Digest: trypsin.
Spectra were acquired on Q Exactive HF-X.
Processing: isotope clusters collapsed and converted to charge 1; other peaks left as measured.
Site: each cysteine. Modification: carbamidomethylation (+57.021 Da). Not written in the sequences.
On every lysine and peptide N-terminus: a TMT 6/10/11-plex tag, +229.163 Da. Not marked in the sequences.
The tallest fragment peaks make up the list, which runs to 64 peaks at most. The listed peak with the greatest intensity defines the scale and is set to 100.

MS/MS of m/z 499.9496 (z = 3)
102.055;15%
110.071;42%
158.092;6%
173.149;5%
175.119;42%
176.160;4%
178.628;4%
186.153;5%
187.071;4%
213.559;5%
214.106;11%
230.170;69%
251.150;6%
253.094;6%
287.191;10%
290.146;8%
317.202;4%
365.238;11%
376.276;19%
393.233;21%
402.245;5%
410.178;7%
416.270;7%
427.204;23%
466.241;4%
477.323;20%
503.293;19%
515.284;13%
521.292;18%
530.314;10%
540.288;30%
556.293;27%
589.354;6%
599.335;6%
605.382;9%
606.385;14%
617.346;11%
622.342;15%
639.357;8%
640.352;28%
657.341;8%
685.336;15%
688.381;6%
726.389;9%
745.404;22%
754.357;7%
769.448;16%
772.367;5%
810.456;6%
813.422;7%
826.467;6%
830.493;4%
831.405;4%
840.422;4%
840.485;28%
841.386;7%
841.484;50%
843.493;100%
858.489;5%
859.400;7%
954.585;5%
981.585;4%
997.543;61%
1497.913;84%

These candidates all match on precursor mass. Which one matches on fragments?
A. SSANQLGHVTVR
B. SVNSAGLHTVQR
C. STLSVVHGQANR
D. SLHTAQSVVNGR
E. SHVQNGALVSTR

B, sequence SVNSAGLHTVQR. For the b and y ions, the match counts are 2 for A, 12 for B, 2 for C, 2 for D and 2 for E.

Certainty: 0.99
Interpreted peaks:
- y1, 175.119
- y3, 402.245
- y4, 503.293
- y5, 640.352
- y7, 810.456
- b1, 317.202
- b2, 416.270
- b3, 530.314
- b4, 617.346
- b5, 688.381
- b6, 745.404
- b7, 858.489
- y1-NH3, 158.092
- y5-H2O, 622.342
- b4-H2O, 599.335
- b9-NH3^2, 540.288
- a4, 589.354
- a7, 830.493
- internal HTVQ, 466.241
- immonium H, 110.071
- cleaved tag, 230.170